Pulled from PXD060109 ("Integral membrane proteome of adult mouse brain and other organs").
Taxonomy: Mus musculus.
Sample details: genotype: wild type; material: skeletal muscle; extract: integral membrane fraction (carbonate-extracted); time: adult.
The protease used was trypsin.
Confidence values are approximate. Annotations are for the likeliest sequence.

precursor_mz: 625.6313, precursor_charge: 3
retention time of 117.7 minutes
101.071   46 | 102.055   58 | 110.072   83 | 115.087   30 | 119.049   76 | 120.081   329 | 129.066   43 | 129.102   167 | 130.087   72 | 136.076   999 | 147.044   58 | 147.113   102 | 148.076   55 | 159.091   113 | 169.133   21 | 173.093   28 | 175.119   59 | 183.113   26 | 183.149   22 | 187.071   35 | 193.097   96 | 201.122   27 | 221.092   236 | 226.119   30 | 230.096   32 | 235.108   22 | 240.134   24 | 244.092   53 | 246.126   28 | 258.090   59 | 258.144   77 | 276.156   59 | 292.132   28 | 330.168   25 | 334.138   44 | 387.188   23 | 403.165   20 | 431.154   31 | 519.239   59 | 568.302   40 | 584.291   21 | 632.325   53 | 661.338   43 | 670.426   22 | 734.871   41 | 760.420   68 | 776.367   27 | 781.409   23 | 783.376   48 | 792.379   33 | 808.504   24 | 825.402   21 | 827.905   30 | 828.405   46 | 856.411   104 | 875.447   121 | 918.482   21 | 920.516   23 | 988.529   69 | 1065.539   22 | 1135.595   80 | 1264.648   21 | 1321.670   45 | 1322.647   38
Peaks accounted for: 147.113 is y1+, 276.156 is y2+, 519.239 is y4+, 632.325 is y5+, 760.420 is y6+, 875.447 is y7+, 988.529 is y8+, 1135.595 is y9+, 568.302 is y9++, 1264.648 is y10+, 1321.670 is y11+, 661.338 is y11++, 734.871 is y12++, 792.379 is y13++, 827.905 is y14++, 856.411 is y15++, 221.092 is b2+, 292.132 is b3+, 129.102 is y1-H2O+, 130.087 is y1-NH3+, 258.144 is y2-H2O+, 387.188 is y3-H2O+, 783.376 is y13-H2O++, 193.097 is a2+, 101.071 is int. GA-CO, 129.066 is int. GA, 187.071 is int. AS(+27.99), 244.092 is int. NE, 334.138 is int. AS(+27.99)F, 102.055 is immonium E, 120.081 is immonium F, 136.076 is immonium Y, 828.405 is y14++ iso1
Ranked matches: {"YGAS(+27.99)FGEFIDKLNEEK": 0.90}
Molecular formula: C85H123N19O29
Calculated monoisotopic mass: 1873.8734 Da
Share of listed intensity explained: 75%
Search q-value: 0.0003
From protein: ATP synthase peripheral stalk subunit b, mitochondrial (Atp5pb, Q9CQQ7)
Species: Mus musculus
Neutral mass: 1873.872 Da
Order not shown by the fragments: N13-E14